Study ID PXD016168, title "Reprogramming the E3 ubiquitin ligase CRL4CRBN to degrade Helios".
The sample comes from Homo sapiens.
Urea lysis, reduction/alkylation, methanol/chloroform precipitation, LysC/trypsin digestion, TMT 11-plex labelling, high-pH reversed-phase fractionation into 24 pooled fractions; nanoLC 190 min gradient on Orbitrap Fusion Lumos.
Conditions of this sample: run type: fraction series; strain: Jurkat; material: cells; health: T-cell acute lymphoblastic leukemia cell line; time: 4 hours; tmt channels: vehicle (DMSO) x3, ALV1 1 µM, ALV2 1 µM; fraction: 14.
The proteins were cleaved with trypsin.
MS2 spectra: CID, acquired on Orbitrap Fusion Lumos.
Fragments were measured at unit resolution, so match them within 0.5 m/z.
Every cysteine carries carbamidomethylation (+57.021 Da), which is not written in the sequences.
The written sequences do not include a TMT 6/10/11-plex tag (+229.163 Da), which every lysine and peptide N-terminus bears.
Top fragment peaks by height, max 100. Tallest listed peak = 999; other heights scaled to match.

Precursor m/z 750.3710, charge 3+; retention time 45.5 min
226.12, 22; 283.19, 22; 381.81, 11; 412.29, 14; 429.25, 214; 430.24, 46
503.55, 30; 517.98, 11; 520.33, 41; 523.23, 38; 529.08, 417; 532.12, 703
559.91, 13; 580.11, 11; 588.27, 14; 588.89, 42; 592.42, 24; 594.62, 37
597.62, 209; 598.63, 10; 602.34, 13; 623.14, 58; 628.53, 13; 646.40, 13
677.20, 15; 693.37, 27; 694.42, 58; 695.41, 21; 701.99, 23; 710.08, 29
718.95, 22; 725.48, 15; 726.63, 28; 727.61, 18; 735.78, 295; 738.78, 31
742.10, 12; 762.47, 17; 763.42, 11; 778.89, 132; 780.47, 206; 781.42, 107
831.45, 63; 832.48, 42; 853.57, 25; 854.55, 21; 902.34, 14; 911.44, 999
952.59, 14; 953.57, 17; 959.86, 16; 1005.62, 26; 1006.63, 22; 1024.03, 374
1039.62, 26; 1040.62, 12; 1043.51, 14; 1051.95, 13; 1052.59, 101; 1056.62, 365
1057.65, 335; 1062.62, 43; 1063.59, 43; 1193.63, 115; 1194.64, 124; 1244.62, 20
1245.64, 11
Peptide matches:
* YAQTSPQGMPQHPPAPQGQ (prob. 0.99)
Mods: only the fixed ones
Elemental formula: C95[13C]4H150N27[15N]O30S
Monoisotopic mass: 2248.0898 Da
Mass error: +0.6 ppm
Cleavages seen: 9 of 18
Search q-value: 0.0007
Measured neutral mass: 2248.091 Da
Ions assigned: 429.25: y4+; 430.24: y4+ M+1; 529.08: y10++; 532.12: b8++; 592.42: b3+; 594.62: y11++; 597.62: b9++; 623.14: y12++; 693.37: b4+; 694.42: y7+; 695.41: y7+ M+1; 710.08: b11++; 735.78: y14++; 780.47: b5+; 781.42: b5+ M+1; 831.45: y8+; 832.48: y8+ M+1; 911.44: b15++; 1005.62: b7+; 1039.62: y10-NH3+; 1040.62: y10-NH3+ M+1; 1056.62: y10+; 1062.62: b8+; 1193.63: b9+; 1244.62: y12+; 1245.64: y12+ M+1